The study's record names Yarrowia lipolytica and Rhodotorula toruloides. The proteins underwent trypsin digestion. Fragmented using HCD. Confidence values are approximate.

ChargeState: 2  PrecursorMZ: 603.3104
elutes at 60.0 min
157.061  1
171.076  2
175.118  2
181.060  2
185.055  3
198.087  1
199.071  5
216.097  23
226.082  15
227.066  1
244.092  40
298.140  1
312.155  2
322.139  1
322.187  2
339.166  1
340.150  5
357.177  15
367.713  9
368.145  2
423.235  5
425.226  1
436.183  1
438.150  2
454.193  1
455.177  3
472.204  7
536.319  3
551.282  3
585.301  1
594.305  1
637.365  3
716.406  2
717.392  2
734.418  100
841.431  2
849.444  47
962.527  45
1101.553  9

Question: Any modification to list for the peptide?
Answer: No, none to report.

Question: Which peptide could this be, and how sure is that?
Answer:
1. NELDPTLTFR	99%

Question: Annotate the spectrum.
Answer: y1 175.118 | a2 216.097 | b2-H2O 226.082 | b2-NH3 227.066 | b2 244.092 | y2 322.187 | b3-H2O 339.166 | b3-NH3 340.150 | b3 357.177 | y6++ 367.713 | y3 423.235 | y7++ 425.226 | b4-H2O 454.193 | b4-NH3 455.177 | b4 472.204 | y4 536.319 | prec-H2O++ 594.305 | y5 637.365 | y6-H2O 716.406 | y6-NH3 717.392 | y6 734.418 | y7 849.444 | y8 962.527

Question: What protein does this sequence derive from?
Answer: Succinate dehydrogenase [ubiquinone] iron-sulfur subunit, mitochondrial (RHTO0S_06e01596g, A0A061B326, Rhodotorula toruloides), residues 73 to 82 (other genes whose proteins hold it: 3).

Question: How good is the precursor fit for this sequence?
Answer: Calculated m/z 603.3117 implies an error of -2.1 ppm.

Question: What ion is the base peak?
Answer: m/z 734.418 represents y6, namely the last 6 residues (PTLTFR), charge 1+.